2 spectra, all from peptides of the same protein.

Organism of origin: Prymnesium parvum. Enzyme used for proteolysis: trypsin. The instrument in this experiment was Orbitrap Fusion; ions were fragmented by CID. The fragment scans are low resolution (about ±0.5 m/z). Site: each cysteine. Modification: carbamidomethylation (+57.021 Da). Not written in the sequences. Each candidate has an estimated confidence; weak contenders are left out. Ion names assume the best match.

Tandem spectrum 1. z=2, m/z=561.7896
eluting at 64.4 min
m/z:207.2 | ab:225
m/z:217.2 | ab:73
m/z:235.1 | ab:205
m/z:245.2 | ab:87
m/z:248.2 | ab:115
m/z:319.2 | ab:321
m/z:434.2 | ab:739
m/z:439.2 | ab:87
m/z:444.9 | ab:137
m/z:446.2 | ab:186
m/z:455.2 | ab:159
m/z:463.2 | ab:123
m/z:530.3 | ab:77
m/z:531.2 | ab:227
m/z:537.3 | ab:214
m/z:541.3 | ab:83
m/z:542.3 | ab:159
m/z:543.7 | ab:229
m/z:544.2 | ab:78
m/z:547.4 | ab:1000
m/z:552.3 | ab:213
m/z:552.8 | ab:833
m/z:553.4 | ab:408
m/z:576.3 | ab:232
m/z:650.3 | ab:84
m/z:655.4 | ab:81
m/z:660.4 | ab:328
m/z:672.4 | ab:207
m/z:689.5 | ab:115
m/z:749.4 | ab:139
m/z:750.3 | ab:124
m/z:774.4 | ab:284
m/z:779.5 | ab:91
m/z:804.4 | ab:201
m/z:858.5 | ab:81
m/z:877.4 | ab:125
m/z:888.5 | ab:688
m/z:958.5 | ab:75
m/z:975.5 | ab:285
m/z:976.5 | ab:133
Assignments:
207.2 a2
217.2 b2-H2O
235.1 b2
248.2 y2
319.2 y3
434.2 y4
444.9 y8++
446.2 b4-NH3
463.2 b4
530.3 y5-NH3
547.4 y5
552.8 prec-H2O++
576.3 b5
660.4 y6
672.4 b6-NH3
689.5 b6
774.4 y7
804.4 b7
858.5 b8-NH3
888.5 y8
975.5 y9
976.5 b9
Putative peptide: FSNNLLDATK (almost certain)

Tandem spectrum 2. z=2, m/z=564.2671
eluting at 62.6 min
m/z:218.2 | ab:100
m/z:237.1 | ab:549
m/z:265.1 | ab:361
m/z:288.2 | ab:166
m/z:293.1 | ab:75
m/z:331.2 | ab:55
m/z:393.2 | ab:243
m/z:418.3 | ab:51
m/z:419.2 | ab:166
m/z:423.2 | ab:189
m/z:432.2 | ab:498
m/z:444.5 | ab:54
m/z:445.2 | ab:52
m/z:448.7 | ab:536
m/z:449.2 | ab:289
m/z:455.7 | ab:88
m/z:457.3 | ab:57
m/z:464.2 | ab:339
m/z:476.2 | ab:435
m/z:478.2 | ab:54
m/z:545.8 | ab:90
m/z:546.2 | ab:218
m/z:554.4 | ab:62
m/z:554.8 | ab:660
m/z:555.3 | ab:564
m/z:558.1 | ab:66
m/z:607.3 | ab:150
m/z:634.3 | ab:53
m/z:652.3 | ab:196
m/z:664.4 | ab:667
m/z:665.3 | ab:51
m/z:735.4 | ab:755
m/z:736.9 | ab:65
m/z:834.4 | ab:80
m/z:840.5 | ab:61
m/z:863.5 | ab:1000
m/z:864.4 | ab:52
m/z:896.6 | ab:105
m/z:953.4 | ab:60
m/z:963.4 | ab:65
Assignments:
237.1 a2
265.1 b2
288.2 y2
393.2 b3
419.2 y3
432.2 y8++
464.2 b4
476.2 y4
554.8 prec-H2O++
607.3 y5
634.3 b6-H2O
652.3 b6
664.4 y6
665.3 y6 iso1
735.4 y7
840.5 b8
863.5 y8
864.4 y8 iso1
953.4 b9
Putative peptide: TYQAGMGMLR (almost certain)

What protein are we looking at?
oligopeptidase A (AB1Y20_021400, A0AB34JI59).

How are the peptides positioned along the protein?
FSNNLLDATK (213-222), TYQAGMGMLR (589-598).

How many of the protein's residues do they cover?
Coverage by residue: 20 of 734 (3%).